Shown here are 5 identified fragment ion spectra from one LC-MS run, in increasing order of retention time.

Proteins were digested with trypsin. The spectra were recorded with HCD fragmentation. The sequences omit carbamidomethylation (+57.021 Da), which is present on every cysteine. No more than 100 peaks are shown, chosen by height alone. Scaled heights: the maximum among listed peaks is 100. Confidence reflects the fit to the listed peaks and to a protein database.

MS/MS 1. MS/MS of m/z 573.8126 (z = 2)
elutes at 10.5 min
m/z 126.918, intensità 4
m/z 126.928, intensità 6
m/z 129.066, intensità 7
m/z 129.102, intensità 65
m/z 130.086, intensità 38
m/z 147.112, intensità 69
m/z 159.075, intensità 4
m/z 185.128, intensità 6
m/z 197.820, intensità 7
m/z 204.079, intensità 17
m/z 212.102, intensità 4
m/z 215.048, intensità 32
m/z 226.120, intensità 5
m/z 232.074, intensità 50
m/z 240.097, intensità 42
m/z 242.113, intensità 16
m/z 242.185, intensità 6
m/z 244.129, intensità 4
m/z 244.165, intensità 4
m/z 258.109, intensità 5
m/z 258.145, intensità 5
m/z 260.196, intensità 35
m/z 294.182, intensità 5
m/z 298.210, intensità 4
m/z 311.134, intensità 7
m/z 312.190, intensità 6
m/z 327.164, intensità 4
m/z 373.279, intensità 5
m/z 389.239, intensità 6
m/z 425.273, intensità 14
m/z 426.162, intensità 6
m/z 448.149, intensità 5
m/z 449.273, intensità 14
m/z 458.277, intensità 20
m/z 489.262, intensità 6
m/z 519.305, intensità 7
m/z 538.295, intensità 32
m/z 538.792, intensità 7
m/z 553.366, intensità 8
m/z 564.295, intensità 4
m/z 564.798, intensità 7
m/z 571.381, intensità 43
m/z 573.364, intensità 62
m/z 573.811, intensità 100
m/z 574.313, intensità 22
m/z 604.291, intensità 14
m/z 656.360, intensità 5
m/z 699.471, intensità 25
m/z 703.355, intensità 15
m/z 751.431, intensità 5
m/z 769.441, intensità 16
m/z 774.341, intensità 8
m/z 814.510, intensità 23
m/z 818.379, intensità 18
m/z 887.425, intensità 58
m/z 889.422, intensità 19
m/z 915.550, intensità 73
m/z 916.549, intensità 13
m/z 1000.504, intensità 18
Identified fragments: y1-H2O at 129.102 | y1-NH3 at 130.086 | y1 at 147.112 | a2 at 204.079 | b2 at 232.074 | y2-H2O at 242.185 | internal-DK at 244.129 | y2 at 260.196 | internal-PTL-H2O at 294.182 | internal-PTL at 312.190 | y3 at 373.279 | internal-PTLI at 425.273 | b4 at 448.149 | y8-H2O++ at 449.273 | y8++ at 458.277 | y9++ at 538.295 | y9++ M+1 at 538.792 | y5-H2O at 553.366 | precursor-H2O++ at 564.798 | y5 at 571.381 | precursor++ at 573.811 | precursor++ M+1 at 574.313 | y6 at 699.471 | b7 at 774.341 | y7 at 814.510 | b8 at 887.425 | y8 at 915.550 | y8 M+1 at 916.549 | b9 at 1000.504
Putative IDs:
  ACTDKPTLIK (confidence 99%)
Molecular formula: C49H87N13O16S
Precursor error: -0.7 ppm
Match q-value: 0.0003

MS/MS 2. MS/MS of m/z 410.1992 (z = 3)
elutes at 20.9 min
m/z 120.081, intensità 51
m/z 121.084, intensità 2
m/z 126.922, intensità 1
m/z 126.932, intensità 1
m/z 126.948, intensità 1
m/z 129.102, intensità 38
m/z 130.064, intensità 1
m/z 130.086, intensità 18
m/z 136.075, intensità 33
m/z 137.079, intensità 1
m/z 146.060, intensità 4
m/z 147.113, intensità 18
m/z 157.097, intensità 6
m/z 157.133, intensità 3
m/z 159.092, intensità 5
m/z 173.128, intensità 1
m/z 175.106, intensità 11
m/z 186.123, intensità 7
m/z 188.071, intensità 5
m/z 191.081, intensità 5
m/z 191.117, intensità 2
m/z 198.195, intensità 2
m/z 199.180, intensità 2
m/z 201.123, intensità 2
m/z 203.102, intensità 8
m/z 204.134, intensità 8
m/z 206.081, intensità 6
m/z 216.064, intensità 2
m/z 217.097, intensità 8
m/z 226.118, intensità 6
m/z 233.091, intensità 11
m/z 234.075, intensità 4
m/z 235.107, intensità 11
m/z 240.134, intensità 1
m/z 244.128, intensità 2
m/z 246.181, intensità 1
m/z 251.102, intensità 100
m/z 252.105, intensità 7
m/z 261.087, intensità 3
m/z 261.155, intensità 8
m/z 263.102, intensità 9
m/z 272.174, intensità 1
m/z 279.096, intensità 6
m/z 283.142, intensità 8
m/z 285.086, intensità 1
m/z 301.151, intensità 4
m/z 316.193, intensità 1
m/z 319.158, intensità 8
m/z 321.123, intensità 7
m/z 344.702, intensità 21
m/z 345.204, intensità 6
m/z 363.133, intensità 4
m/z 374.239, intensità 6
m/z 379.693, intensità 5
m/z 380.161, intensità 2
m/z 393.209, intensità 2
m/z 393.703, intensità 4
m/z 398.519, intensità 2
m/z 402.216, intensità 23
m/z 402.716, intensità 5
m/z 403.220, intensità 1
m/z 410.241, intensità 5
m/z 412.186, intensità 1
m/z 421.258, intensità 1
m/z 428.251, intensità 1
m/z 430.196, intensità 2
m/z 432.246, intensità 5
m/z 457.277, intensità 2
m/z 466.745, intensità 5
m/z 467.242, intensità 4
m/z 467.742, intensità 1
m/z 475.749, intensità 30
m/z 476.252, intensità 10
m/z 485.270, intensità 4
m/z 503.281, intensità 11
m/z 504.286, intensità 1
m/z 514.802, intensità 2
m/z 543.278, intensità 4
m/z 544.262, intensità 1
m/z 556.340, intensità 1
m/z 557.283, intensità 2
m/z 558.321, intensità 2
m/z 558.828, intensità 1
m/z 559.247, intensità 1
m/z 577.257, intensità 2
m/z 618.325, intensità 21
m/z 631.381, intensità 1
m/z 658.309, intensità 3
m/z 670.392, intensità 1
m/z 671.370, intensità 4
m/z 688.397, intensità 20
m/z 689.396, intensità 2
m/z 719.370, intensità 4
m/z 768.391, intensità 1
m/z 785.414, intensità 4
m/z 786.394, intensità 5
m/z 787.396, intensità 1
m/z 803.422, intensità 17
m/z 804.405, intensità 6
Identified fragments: F immonium at 120.081 | F immonium M+1 at 121.084 | y1-H2O at 129.102 | y1-NH3 at 130.086 | Y immonium at 136.075 | Y immonium M+1 at 137.079 | y1 at 147.113 | internal-GK at 186.123 | internal-FD-CO at 235.107 | y2-NH3 at 244.128 | a2 at 251.102 | a2 M+1 at 252.105 | b2-H2O at 261.087 | y2 at 261.155 | internal-FD at 263.102 | b2 at 279.096 | internal-DGK at 301.151 | y5++ at 316.193 | y6++ at 344.702 | y6++ M+1 at 345.204 | y3 at 374.239 | y7-H2O++ at 393.209 | y7-NH3++ at 393.703 | y7++ at 402.216 | y7++ M+1 at 402.716 | y7++ M+2 at 403.220 | internal-GKEL at 428.251 | y8-H2O++ at 466.745 | y8-H2O++ M+1 at 467.242 | y8-H2O++ M+2 at 467.742 | y8++ at 475.749 | y8++ M+1 at 476.252 | y4-H2O at 485.270 | y4 at 503.281 | y4 M+1 at 504.286 | y9++ at 557.283 | y5 at 631.381 | y6-H2O at 670.392 | y6-NH3 at 671.370 | y6 at 688.397 | y6 M+1 at 689.396 | y7-H2O at 785.414 | y7-NH3 at 786.394 | y7-NH3 M+1 at 787.396 | y7 at 803.422
Putative IDs:
  DYFDGKELNK (confidence 99%)
Molecular formula: C55H81N13O19
Precursor error: -1.1 ppm
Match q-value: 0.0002

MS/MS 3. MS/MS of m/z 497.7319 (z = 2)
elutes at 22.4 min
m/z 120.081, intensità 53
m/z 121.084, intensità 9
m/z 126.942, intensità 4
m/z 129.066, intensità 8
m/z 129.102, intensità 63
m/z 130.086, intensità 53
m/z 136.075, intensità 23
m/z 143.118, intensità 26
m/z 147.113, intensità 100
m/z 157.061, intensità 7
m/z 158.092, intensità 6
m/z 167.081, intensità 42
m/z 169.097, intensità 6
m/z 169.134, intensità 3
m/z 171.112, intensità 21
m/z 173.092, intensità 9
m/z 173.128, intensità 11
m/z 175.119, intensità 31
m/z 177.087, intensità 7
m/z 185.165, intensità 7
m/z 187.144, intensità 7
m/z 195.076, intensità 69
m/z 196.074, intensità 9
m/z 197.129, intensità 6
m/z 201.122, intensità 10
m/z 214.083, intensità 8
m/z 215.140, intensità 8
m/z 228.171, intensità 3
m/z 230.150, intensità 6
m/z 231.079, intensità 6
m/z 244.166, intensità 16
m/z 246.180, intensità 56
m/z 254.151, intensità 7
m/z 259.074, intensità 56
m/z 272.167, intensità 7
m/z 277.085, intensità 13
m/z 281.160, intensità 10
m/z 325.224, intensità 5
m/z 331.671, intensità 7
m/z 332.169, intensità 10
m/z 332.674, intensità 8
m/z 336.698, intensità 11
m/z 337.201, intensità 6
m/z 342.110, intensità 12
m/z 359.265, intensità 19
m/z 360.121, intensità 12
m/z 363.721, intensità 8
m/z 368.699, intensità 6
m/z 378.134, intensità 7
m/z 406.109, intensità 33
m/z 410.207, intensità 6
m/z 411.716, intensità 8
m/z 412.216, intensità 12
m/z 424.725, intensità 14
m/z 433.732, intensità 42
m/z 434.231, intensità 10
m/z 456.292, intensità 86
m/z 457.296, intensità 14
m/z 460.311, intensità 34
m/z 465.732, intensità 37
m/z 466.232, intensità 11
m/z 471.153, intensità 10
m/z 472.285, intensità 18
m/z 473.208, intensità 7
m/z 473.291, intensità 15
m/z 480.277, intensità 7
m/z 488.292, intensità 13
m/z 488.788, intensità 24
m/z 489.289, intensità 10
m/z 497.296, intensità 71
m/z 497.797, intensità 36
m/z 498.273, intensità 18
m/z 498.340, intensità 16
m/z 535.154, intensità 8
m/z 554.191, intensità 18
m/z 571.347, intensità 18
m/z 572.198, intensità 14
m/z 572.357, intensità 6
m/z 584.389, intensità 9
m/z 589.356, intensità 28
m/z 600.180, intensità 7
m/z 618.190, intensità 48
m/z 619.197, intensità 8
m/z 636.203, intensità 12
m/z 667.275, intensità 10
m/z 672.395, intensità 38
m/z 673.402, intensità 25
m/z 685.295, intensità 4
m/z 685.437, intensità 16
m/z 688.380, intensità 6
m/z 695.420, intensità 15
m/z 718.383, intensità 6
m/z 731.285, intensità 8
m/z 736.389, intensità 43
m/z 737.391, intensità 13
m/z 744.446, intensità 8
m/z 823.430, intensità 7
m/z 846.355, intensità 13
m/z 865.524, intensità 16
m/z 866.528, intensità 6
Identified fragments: y1-H2O at 129.102 | y1-NH3 at 130.086 | y1 at 147.113 | b2-CH4SO at 195.076 | y2-H2O at 228.171 | a2 at 231.079 | y2 at 246.180 | b2 at 259.074 | y6-CH4SO++ at 336.698 | y6-CH4SO++ M+1 at 337.201 | b3-CH4SO at 342.110 | y3 at 359.265 | internal-M[Oxidation]ET-H2O at 360.121 | y6++ at 368.699 | internal-M[Oxidation]ET at 378.134 | b3 at 406.109 | y4 at 460.311 | precursor-CH4SO++ at 465.732 | precursor-CH4SO++ M+1 at 466.232 | b4-CH4SO at 471.153 | b4 at 535.154 | y5-H2O at 571.347 | b5-CH4SO at 572.198 | y5 at 589.356 | b5-H2O at 618.190 | b5-H2O M+1 at 619.197 | b5 at 636.203 | y6-CH4SO at 672.395 | y6-CH4SO M+1 at 673.402 | y6-H2O at 718.383 | y6 at 736.389 | y6 M+1 at 737.391
Putative IDs:
  [Gln->pyro-Glu]-QM[Oxidation]M[Oxidation]ETIVK (confidence 99%)
Molecular formula: C41H71N9O15S2
Precursor error: -1.9 ppm
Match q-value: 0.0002

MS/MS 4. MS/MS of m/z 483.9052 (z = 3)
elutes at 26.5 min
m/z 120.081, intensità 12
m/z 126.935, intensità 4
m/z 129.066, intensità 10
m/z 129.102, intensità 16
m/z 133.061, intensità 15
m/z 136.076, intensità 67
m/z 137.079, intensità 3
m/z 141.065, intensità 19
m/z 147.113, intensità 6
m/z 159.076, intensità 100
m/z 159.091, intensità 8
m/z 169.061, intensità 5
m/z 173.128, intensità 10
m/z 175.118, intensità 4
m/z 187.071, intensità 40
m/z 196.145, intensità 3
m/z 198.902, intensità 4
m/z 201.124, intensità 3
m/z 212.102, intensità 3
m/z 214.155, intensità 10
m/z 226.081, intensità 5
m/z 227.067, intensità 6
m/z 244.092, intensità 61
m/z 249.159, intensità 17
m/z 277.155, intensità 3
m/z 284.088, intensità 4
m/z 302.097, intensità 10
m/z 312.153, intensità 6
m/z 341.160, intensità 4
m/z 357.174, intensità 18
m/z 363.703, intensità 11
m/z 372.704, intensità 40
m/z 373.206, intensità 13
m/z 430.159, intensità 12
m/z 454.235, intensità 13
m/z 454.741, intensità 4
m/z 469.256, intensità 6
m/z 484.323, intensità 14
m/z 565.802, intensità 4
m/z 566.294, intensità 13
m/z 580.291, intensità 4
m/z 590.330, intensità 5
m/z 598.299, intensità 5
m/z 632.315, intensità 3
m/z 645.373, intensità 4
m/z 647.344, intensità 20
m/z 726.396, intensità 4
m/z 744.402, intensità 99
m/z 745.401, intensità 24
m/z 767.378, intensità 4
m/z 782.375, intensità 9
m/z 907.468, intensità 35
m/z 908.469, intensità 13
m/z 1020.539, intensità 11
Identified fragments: y1-H2O at 129.102 | Y immonium at 136.076 | Y immonium M+1 at 137.079 | y1 at 147.113 | a2 at 159.076 | W immonium at 159.091 | b2-H2O at 169.061 | b2 at 187.071 | internal-DQ at 244.092 | internal-IY-CO at 249.159 | internal-IY at 277.155 | b3-H2O at 284.088 | b3 at 302.097 | internal-PGW at 341.160 | internal-DQI at 357.174 | y6-H2O++ at 363.703 | y6++ at 372.704 | y6++ M+1 at 373.206 | b4 at 430.159 | y7++ at 454.235 | y7++ M+1 at 454.741 | internal-PGWK at 469.256 | y9-H2O++ at 565.802 | y9-NH3++ at 566.294 | y4 at 590.330 | internal-PGWKE at 598.299 | y10++ at 632.315 | y5 at 647.344 | y6-H2O at 726.396 | y6 at 744.402 | y6 M+1 at 745.401 | y7 at 907.468 | y7 M+1 at 908.469 | y8 at 1020.539
Putative IDs:
  DADQIYPGWKEK (confidence 99%)
Molecular formula: C66H96N16O21
Precursor error: +0.1 ppm
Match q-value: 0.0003

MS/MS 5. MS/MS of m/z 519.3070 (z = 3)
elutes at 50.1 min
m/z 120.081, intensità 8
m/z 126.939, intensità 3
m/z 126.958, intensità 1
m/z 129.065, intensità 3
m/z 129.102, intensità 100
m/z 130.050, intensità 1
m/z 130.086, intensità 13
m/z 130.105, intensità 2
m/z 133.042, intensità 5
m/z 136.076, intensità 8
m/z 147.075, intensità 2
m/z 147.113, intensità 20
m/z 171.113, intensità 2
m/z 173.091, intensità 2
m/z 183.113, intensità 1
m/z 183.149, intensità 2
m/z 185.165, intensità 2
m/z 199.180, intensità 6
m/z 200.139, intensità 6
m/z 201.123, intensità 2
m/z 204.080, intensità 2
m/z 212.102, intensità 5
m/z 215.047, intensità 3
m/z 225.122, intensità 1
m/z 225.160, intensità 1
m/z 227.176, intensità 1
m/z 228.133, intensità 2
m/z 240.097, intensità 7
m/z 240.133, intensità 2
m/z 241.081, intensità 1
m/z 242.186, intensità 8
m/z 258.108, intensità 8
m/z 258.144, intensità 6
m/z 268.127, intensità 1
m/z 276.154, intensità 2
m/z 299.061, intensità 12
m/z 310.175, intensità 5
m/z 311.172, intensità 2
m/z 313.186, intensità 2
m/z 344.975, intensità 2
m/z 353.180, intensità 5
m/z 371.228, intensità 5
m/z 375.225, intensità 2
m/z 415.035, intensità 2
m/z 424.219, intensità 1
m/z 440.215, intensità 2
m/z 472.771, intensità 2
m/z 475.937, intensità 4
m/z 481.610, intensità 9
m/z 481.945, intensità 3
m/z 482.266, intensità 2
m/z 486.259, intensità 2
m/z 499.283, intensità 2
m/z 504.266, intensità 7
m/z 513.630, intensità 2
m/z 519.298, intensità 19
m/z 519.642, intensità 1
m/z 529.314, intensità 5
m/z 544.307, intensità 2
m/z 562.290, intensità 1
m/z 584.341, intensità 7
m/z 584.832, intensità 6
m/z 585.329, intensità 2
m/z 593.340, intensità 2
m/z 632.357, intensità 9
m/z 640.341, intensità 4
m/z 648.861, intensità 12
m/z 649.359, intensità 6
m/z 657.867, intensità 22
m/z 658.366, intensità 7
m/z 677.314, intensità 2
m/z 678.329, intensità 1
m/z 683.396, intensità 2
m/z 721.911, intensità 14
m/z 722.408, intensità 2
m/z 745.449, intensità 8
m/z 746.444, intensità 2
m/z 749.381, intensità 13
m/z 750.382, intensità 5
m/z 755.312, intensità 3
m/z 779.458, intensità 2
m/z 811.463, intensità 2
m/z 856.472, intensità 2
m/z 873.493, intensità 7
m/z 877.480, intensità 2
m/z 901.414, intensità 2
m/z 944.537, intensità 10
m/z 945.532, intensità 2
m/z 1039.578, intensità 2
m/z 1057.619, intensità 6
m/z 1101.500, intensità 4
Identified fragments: y1-H2O at 129.102 | y1-NH3 at 130.086 | y1-H2O M+1 at 130.105 | y1 at 147.113 | b2-NH3 at 225.160 | internal-EQ-H2O at 240.097 | b2 at 242.186 | internal-EQ at 258.108 | y2-H2O at 258.144 | y2 at 276.154 | internal-QIA at 313.186 | b3 at 371.228 | y3 at 375.225 | y8++ at 472.771 | y12+++ at 481.610 | y12+++ M+1 at 481.945 | b4-NH3 at 482.266 | y4-H2O at 486.259 | b4 at 499.283 | y4 at 504.266 | precursor-NH3+++ at 513.630 | y9++ at 529.314 | y10-H2O++ at 584.341 | y10-NH3++ at 584.832 | y10-NH3++ M+1 at 585.329 | y10++ at 593.340 | y5 at 632.357 | y11-H2O++ at 648.861 | y11-H2O++ M+1 at 649.359 | y11++ at 657.867 | y11++ M+1 at 658.366 | b6 at 683.396 | y12++ at 721.911 | y12++ M+1 at 722.408 | y6 at 745.449 | b7 at 811.463 | y7-NH3 at 856.472 | y7 at 873.493 | y8 at 944.537 | y8 M+1 at 945.532 | y9 at 1057.619
Putative IDs:
  LKEQIAQLKEVEK (confidence 99%)
Molecular formula: C69H122N18O22
Precursor error: +0.7 ppm
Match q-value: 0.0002